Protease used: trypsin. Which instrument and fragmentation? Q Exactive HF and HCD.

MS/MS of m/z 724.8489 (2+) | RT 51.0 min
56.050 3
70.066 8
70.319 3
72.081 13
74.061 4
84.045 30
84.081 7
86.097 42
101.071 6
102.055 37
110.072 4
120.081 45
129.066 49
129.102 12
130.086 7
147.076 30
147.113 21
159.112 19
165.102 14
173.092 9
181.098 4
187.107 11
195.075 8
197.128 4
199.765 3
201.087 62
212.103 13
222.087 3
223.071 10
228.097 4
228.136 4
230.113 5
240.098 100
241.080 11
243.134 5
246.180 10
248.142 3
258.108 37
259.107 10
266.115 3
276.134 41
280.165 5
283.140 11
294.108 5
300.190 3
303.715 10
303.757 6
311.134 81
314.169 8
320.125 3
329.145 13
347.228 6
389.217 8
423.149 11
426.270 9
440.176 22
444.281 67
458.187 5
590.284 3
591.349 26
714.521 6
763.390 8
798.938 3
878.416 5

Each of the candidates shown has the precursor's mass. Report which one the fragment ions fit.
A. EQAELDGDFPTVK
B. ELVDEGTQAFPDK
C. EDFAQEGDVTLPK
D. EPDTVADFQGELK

Option: A; peptide: EQAELDGDFPTVK.

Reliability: near certain
Labelled peaks: {"imm P": 70.066, "imm V": 72.081, "imm T": 74.061, "imm E-H2O": 84.045, "imm K-NH3": 84.081, "imm L/I": 86.097, "imm Q": 101.071, "a1": 102.055, "imm F": 120.081, "y1-H2O": 129.102, "y1-NH3": 130.086, "y1": 147.113, "int(AE-CO)": 173.092, "int(AE)": 201.087, "a2": 230.113, "b2-H2O": 240.098, "b2-NH3": 241.080, "int(EL)": 243.134, "y2": 246.180, "b2": 258.108, "b3-H2O": 311.134, "int(AEL)": 314.169, "int(GDF)": 320.125, "b3": 329.145, "y3": 347.228, "y4-H2O": 426.270, "b4-H2O": 440.176, "y4": 444.281, "b4": 458.187, "y5": 591.349, "y7": 763.390, "y8": 878.416}